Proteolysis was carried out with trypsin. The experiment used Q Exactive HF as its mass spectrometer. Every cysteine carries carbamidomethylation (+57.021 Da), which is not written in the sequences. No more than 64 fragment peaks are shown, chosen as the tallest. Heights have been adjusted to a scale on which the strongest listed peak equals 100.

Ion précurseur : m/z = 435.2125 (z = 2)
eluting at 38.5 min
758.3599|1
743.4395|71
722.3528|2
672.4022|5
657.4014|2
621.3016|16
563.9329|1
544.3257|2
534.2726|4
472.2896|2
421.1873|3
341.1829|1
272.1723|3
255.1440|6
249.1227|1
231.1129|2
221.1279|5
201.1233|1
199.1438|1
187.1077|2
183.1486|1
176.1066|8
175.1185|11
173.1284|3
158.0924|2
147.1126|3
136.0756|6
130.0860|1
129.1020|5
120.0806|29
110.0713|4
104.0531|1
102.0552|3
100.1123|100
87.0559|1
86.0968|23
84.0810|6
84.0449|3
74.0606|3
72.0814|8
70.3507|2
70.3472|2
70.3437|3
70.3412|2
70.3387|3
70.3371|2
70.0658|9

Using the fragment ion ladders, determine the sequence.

With a charge of 2+, the precursor at m/z 435.2125 amounts to 868.410 Da as a neutral molecule.

Start at 19.018 (water plus a proton) and follow the y series from the C-terminus:
y1 175.1185: +156.1007 = R
y3 421.1873: +246.0688 = perhaps D + M (order unknown)
y4 534.2726: +113.0853 = L/I
y5 621.3016: +87.0290 = S
y6 722.3528: +101.0512 = T
Intact peptide (MH+) less the final y ion: 147.06 = F

Sequence with mass gaps: FTSL<246.0688>R. L stands for leucine or isoleucine, which have the same mass.

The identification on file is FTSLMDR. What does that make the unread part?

MD accounts for the 246.0688 gap (calc. 246.067).
The peptide's calculated mass is 868.411 Da.

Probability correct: 99%
Fragment assignments: 120.0806: Imm-F; 86.0968: Imm-L/I; 621.3016: y5; 175.1185: y1; 221.1279: a2; 534.2726: y4; 74.0606: Imm-T; 421.1873: y3; 158.0924: y1-17; 231.1129: b2-18; 722.3528: y6; 249.1227: b2; 104.0531: Imm-M